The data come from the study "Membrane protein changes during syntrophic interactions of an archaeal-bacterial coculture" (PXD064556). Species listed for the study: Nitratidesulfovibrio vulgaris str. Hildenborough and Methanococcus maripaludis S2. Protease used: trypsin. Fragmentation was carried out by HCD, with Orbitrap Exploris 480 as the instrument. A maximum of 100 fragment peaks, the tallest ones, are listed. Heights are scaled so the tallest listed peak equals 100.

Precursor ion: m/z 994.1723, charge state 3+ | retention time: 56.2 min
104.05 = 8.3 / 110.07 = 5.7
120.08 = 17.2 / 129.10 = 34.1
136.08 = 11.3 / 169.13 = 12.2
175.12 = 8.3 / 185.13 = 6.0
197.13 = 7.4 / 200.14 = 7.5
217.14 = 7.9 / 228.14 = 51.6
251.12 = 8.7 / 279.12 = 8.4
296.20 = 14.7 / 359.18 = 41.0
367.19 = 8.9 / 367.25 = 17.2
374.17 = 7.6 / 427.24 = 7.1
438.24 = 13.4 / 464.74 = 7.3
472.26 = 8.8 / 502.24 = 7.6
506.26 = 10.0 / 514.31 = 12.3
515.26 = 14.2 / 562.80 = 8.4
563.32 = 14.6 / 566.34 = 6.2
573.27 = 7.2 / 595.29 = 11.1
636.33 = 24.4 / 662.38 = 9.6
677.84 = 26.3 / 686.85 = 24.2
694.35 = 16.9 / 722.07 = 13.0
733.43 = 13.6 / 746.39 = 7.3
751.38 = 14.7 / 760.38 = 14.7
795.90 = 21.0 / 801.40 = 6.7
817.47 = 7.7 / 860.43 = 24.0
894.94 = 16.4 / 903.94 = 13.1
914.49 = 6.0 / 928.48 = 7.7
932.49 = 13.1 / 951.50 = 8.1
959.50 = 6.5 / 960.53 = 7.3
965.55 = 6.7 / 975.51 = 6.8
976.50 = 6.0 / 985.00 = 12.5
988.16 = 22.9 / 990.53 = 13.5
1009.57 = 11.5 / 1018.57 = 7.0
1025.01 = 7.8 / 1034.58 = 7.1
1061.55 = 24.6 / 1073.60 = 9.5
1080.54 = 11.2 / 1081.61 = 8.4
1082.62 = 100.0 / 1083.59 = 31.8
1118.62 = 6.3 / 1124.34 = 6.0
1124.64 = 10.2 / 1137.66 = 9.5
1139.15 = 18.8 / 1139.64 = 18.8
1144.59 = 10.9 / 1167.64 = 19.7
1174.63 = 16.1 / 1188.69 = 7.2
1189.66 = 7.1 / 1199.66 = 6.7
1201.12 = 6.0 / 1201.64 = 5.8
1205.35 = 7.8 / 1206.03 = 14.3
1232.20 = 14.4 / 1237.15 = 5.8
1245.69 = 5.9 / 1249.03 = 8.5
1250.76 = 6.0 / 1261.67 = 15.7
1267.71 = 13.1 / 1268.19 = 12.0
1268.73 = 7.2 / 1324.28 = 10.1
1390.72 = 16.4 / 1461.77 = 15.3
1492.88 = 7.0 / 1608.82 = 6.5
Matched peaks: Imm-H 110.07; Imm-F 120.08; y1+ 175.12; b8++ 464.74; b9-H2O++ 506.26; b9++ 515.26; b10-H2O++ 562.80; b5+ 595.29; b11++ 636.33; b12-H2O++ 677.84; b12++ 686.85; b6+ 694.35; b13-H2O++ 751.38; b13++ 760.38; b14++ 795.90; y7+ 817.47; b15++ 860.43; b16-H2O++ 894.94; b16++ 903.94; y8-H2O+ 914.49; b8+ 928.48; y17++ 976.50; parent-H2O+++ 988.16; b18++ 1025.01; y9+ 1061.55; y10+ 1174.63; y11+ 1261.67; y12+ 1390.72; y14+ 1608.82
Leading candidate: RPEPDVPHTLETFAESIEDLTDSIIR
ID confidence: high, 99%
Could also be: none in contention
Chemical formula: C130H206N34O46 | Calculated mass: 2979.4825 Da | Mass error: +4.2 ppm | Intensity explained: 32% | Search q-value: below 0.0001 | Precursor neutral mass: 2979.495 Da | Order not fixed by the main ion series: R1-D5, P7-H8, L10-E11, L20-I25